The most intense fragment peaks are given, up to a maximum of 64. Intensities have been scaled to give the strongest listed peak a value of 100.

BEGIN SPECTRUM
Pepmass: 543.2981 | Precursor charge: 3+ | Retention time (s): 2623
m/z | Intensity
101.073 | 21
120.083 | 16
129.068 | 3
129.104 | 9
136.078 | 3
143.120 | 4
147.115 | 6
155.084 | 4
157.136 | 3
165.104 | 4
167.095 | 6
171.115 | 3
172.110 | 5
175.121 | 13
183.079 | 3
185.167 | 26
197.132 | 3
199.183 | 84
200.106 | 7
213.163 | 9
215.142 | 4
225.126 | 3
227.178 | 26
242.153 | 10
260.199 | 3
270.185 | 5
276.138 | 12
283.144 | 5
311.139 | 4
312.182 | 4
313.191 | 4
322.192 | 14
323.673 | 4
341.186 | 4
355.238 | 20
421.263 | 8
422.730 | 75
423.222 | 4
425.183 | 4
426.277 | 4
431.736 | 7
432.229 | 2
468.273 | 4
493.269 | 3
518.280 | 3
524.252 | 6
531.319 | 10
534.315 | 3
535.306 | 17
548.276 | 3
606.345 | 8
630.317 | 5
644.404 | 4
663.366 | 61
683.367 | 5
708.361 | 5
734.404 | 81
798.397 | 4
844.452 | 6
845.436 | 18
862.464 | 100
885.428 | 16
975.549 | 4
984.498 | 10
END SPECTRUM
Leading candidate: IVGVFQVSDSQGVHR
Conf.: 90%
Not ruled out: -
Formula: C71H114N22O22; Theoretical neutral mass: 1626.8478 Da; Precursor mass error: +15.1 ppm; Intensity explained: 17%; Backbone bonds with an ion: 10 of 14; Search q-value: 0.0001
Interpreted peaks: 101.07 [immonium Q]; 120.08 [immonium F]; 175.12 [y1]; 185.17 [a2]; 213.16 [b2]; 270.19 [b3]; 312.18 [y2]; 468.27 [y4]; 630.32 [y11^2]; 683.37 [y6]; 708.36 [y13^2]; 798.40 [y7]; 885.43 [y8]; 984.50 [y9]

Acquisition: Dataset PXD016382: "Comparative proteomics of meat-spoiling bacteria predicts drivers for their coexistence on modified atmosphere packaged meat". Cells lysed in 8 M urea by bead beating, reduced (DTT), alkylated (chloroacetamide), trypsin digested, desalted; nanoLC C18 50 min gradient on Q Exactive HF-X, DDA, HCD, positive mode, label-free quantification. Sample details: material: bacterial cells; medium: meat simulation medium; time: exponential growth phase. Protease for the digest: trypsin. Note that the data were acquired on Q Exactive HF-X with HCD fragmentation.